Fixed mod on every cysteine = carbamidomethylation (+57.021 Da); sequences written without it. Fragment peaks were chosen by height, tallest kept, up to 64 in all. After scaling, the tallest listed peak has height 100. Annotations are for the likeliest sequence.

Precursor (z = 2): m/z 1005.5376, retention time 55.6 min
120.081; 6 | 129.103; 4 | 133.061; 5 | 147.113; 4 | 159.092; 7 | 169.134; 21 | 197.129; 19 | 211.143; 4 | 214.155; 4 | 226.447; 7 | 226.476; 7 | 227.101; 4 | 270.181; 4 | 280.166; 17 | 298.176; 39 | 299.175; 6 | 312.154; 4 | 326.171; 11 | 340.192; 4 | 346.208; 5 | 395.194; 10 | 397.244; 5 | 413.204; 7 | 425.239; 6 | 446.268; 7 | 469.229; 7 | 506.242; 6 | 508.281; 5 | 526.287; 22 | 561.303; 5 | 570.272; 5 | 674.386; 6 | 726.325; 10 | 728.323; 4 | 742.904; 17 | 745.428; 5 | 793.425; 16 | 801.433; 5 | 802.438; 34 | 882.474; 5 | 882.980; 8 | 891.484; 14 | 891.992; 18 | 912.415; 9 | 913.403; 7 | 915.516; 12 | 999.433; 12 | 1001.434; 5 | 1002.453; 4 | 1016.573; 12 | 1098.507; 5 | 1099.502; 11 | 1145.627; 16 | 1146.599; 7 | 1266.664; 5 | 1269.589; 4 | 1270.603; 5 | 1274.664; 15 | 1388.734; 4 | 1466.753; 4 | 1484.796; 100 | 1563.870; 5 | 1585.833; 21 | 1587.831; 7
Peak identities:
y4 446.27
y5 561.30
y6 674.39
y7 745.43
y8 802.44
y9 915.52
y10 1016.57
y11 1145.63
y12 1274.66
y14 1484.80
y14++ 742.90
y15 1585.83
y15++ 793.43
y17++ 891.48
b3 326.17
b4 425.24
b5 526.29
y17-H2O++ 882.47
y17-NH3++ 882.98
b5-H2O 508.28
a3 298.18
a4 397.24
PV-CO internal 169.13
PV internal 197.13
PL internal 211.14
DPV internal 312.15
DPVT internal 413.20
PLEE internal 469.23
y17++ iso1 891.99
Possible peptides:
#1 IDPVTPLEETIGALDTAVR (confidence 0.99)
PTMs: none
Elemental formula: C88H148N22O31
Explained intensity: 68%
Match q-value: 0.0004
Measured neutral mass: 2009.061 Da
Residues whose order the peaks leave open: I1-D2, P6-L7, T16-R19

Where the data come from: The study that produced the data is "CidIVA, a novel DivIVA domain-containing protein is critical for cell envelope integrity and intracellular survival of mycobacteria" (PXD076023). The sample: organism: Mycobacterium smegmatis; material: cell lysate immunoprecipitate; treatment: anti-FLAG pull-down; time: 12 h growth. enzyme=trypsin. Note that the data were acquired on orbitrap with HCD fragmentation.